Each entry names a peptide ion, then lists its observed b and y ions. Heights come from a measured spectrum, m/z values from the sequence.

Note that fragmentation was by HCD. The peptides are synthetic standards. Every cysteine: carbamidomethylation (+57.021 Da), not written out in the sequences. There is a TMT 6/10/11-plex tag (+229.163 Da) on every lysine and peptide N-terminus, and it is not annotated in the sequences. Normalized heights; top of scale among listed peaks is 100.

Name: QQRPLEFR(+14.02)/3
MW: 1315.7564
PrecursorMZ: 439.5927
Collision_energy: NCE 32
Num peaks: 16
120.0811 12 imm. F
189.1346 32 y_1+
321.6979 71 b_3++
336.2030 88 y_2+
338.1949 21 y_5++
358.2288 48 b_1+
416.2454 6 y_6++
426.7663 13 b_5++
465.2456 36 y_3+
480.2747 9 y_7++
486.2874 28 b_2+
491.2876 98 b_6++
564.8218 17 b_7++
578.3297 20 y_4+
642.3885 2 b_3+
675.3824 100 y_5+

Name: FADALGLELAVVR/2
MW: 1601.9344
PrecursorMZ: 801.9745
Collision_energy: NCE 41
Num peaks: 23
175.1190 88 y_1+
274.1874 15 y_2+
373.2558 9 y_3+
377.2386 49 b_1+
444.2929 12 y_4+
448.2757 20 b_2+
557.3770 39 y_5+
563.3027 100 b_3+
634.3398 45 b_4+
686.4196 6 y_6+
747.4238 27 b_5+
799.5036 4 y_7+
804.4453 74 b_6+
856.5251 16 y_8+
917.5294 21 b_7+
969.6091 9 y_9+
1040.6462 54 y_10+
1046.5720 36 b_8+
1155.6732 9 y_11+
1159.6560 8 b_9+
1226.7103 13 y_12+
1230.6931 6 b_10+
1329.7616 1 b_11+

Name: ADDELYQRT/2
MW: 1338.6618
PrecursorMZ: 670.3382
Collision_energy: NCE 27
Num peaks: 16
120.0655 3 y_1+
276.1666 4 y_2+
301.2073 6 b_1+
404.2252 5 y_3+
416.2343 31 b_2+
531.2612 89 b_3+
567.2885 9 y_4+
610.8091 87 b_8++
660.3038 48 b_4+
680.3726 37 y_5+
773.3879 64 b_5+
809.4152 100 y_6+
924.4421 59 y_7+
936.4512 55 b_6+
1039.4691 25 y_8+
1064.5098 19 b_7+

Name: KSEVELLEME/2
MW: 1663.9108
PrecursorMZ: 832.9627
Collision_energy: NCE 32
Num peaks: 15
148.0604 8 y_1+
279.1009 13 y_2+
408.1435 1 y_3+
516.3105 64 b_5++
572.8525 89 b_6++
587.4281 3 b_1+
629.3946 65 b_7++
693.9159 100 b_8++
759.4361 10 b_9++
803.5027 3 b_3+
902.5712 3 b_4+
1031.6138 10 b_5+
1144.6978 9 b_6+
1257.7819 5 b_7+
1386.8245 4 b_8+

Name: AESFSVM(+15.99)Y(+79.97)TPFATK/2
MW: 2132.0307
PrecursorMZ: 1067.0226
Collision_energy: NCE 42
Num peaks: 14
301.2073 79 b_1+
376.2757 96 y_1+
430.2499 100 b_2+
477.3234 68 y_2+
517.2819 86 b_3+
548.3605 61 y_3+
664.3503 52 b_4+
695.4290 9 y_4+
751.3824 73 b_5+
792.4817 99 y_5+
850.4508 33 b_6+
893.5294 11 y_6+
997.4862 4 b_7+
1136.5591 3 y_7+

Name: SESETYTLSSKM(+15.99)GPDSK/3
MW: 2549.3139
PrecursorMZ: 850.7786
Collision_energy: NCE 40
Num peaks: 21
317.2022 21 b_1+
376.2757 26 y_1+
446.2448 31 b_2+
463.3078 100 y_2+
533.2769 15 b_3+
618.8547 1 y_7++
662.3195 38 b_4+
675.3875 21 y_4+
705.8868 1 y_9++
732.4089 42 y_5+
763.3671 35 b_5+
836.4457 17 b_11++
879.4443 3 y_6+
894.4843 1 y_12++
926.4305 26 b_6+
1027.4781 27 b_7+
1044.5140 2 b_15++
1088.0300 2 b_16++
1140.5623 17 b_8+
1227.5942 12 b_9+
1314.6262 6 b_10+

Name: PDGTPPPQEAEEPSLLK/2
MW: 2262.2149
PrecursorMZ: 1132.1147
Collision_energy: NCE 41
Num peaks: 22
327.2230 1 b_1+
376.2757 72 y_1+
442.2499 100 b_2+
489.3598 37 y_2+
499.2714 49 b_3+
600.3190 59 b_4+
602.4438 16 y_3+
689.4759 8 y_4+
697.3718 6 b_5+
735.4061 1 y_11++
783.9325 9 y_12++
786.5287 70 y_5+
794.4246 2 b_6+
832.4589 2 y_13++
915.5712 8 y_6+
1019.5359 1 b_8+
1044.6139 4 y_7+
1115.6510 6 y_8+
1148.5785 2 b_9+
1244.6936 3 y_9+
1469.8049 3 y_11+
1566.8577 2 y_12+